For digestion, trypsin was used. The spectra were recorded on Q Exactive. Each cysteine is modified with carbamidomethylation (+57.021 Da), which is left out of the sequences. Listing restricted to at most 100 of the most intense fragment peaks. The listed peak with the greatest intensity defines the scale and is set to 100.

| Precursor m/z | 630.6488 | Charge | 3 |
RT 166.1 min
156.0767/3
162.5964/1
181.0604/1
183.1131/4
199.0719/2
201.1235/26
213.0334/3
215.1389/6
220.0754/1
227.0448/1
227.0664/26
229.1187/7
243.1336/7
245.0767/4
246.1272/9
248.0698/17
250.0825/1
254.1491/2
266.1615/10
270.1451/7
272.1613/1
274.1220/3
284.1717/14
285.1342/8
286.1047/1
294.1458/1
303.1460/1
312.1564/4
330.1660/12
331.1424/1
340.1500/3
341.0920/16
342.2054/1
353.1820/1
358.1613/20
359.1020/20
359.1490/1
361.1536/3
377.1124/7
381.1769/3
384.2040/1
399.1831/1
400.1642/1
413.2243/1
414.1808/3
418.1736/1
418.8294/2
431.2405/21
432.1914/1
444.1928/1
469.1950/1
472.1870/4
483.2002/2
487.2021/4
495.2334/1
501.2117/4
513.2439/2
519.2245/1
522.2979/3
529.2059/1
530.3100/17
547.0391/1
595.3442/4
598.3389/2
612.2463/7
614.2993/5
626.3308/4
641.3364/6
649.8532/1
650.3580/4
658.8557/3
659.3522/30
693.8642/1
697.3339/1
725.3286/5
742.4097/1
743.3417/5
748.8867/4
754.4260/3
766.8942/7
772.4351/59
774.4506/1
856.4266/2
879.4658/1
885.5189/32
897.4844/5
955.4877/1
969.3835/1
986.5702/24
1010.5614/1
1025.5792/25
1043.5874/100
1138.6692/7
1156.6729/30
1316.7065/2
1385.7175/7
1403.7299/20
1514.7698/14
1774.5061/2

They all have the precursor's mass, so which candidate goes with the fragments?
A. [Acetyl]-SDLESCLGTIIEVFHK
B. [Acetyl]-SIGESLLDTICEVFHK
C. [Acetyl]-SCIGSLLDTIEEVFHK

Choice A, [Acetyl]-SDLESCLGTIIEVFHK. Matching b and y ions: 17 for A, 6 for B and 4 for C.

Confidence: very high
Peak assignments: y(9) at 1043.5874 | y(6) at 772.4351 | y(7) at 885.5189 | y(5) at 659.3522 | y(10) at 1156.6729 | b(2)-H2O at 227.0664 | internal DL-CO at 201.1235 | y(9)-H2O at 1025.5792 | y(8) at 986.5702 | y(3) at 431.2405 | internal ESC-H2O at 359.1020 | y(12) at 1403.7299 | b(3) at 358.1613 | internal SC at 248.0698 | y(4) at 530.3100 | y(2) at 284.1717 | y(13)-H2O at 1514.7698 | a(3) at 330.1660 | y(2)-H2O at 266.1615 | internal CL-CO at 246.1272 | internal FH at 285.1342 | internal LE at 243.1336 | internal ESC at 377.1124 | y(10)-H2O at 1138.6692 | internal DL at 229.1187 | y(13)^2 at 766.8942 | y(12)-H2O at 1385.7175 | y(5)-H2O at 641.3364 | internal TI at 215.1389 | b(2) at 245.0767 | b(4) at 487.2021 | y(11)^2 at 658.8557 | y(6)-H2O at 754.4260 | y(9)^2 at 522.2979 | internal CL at 274.1220 | internal SCL at 361.1536 | b(3)-H2O at 340.1500 | internal EVFH at 513.2439 | y(11) at 1316.7065 | internal LGT-H2O at 254.1491 | internal SC-CO at 220.0754 | internal VFH at 384.2040 | y(11)-H2O^2 at 649.8532 | internal SCLG at 418.1736 | internal CLG at 331.1424 | b(4)-H2O at 469.1950 | internal IEV at 342.2054 | internal LGT at 272.1613 | y(12)-NH3^2 at 693.8642 | internal CLGT at 432.1914